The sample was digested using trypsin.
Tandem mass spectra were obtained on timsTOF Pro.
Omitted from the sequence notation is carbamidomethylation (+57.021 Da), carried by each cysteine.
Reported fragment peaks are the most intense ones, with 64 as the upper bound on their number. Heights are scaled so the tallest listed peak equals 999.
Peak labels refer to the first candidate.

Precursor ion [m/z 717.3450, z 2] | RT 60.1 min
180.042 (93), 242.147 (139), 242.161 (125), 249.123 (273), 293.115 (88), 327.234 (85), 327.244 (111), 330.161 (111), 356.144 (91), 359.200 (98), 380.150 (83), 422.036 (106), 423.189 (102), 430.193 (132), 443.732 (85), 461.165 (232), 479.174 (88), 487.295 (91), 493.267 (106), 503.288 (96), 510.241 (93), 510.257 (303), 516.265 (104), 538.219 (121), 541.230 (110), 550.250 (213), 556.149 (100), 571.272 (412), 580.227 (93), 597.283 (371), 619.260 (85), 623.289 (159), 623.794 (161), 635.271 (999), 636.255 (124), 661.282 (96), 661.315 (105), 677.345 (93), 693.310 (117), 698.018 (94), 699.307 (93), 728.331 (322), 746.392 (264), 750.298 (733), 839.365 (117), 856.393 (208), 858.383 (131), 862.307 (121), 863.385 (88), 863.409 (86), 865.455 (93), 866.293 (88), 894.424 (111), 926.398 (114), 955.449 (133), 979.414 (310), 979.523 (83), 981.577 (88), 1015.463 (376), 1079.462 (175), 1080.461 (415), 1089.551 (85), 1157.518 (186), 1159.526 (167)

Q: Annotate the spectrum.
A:
mz,ion
242.147,b3
423.189,y3
538.219,y4
571.272,y5-CH4SO
623.289,y11-H2O++
623.794,y11-H2O++ isotope
635.271,y5
750.298,y6
863.385,y7
1015.463,y9-CH4SO
1079.462,y9

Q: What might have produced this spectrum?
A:
1) AVAITDIDPDM(ox)EK (prob. 0.99)
Further peaks fit a co-eluting peptide: FESDVQMSSFEK, charge 2, m/z 717.32; its peaks: b4 479.174, y4 510.257, y6 728.331, y7 856.393, y10 1157.518